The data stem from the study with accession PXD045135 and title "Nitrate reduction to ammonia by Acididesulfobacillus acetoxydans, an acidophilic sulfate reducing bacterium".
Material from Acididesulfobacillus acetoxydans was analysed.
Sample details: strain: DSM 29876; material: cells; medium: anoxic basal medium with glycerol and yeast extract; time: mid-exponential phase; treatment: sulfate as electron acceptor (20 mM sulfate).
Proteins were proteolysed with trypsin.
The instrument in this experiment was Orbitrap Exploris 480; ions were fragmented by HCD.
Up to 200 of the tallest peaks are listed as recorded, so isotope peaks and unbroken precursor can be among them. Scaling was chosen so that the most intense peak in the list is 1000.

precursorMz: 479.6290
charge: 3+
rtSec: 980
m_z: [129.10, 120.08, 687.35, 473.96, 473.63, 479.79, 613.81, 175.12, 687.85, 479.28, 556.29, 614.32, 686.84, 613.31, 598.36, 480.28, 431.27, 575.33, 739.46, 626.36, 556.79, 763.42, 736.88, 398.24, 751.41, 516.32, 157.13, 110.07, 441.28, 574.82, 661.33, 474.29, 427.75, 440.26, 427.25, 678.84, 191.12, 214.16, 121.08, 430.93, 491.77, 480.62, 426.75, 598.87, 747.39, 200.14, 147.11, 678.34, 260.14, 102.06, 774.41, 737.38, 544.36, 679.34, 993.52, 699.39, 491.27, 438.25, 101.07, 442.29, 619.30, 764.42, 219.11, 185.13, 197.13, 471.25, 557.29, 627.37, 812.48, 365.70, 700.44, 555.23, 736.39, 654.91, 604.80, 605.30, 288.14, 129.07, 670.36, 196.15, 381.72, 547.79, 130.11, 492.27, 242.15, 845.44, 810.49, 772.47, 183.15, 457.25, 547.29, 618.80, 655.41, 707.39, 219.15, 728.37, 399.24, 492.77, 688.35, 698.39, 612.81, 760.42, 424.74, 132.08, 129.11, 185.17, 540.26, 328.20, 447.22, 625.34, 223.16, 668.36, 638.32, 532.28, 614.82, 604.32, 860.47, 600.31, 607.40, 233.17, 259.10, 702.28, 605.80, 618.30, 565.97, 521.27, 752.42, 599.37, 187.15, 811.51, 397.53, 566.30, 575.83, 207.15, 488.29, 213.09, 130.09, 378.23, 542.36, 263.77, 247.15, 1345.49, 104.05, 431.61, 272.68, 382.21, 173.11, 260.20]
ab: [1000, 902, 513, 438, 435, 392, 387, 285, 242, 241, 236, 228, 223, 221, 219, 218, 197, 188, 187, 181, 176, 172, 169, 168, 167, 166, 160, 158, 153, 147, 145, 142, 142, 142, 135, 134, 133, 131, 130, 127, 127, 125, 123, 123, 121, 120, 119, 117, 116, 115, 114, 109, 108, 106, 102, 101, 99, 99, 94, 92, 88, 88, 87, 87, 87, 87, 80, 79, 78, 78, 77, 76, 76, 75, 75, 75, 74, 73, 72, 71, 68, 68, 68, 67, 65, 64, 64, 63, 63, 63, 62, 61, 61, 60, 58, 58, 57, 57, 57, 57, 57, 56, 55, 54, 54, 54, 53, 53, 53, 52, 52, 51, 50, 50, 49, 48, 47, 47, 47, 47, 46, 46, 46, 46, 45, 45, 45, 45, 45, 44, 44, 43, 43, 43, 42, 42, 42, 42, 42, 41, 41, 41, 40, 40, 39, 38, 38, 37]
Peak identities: 147.11 is y_1 +K; 431.27 is y_3 +QR; 544.36 is y_4 +I; 272.68 is y_4(2+); 772.47 is y_6 +DI; 598.36 is y_10(2+); 654.91 is y_11(2+) +L; 242.15 is b_2 +QL; 129.10 is y_1-H2O; 130.09 is y_1-NH3; 378.23 is y_6-NH3(2+); 438.25 is b_4-NH3; 763.42 is b_7-NH3; 381.72 is b_7-H2O(2+); 382.21 is b_7-NH3(2+); 101.07 is a_1; 214.16 is a_2; 473.63 is precursor-H2O(3+); 473.96 is precursor-NH3(3+); 129.11 is immonium R; 130.11 is y_1-H2O iso1; 474.29 is precursor-NH3(3+) iso1; 655.41 is y_11(2+) iso1
Matches:
* QLGRPIDIIQRK, probability 98%
Calculated monoisotopic mass: 1435.8623 Da | Error: +2.0 ppm | Matched intensity: 22% | Species: Acididesulfobacillus acetoxydans | Neutral mass: 1435.865 Da | Order not shown by the fragments: G3-I6, D7-I8, Q10-R11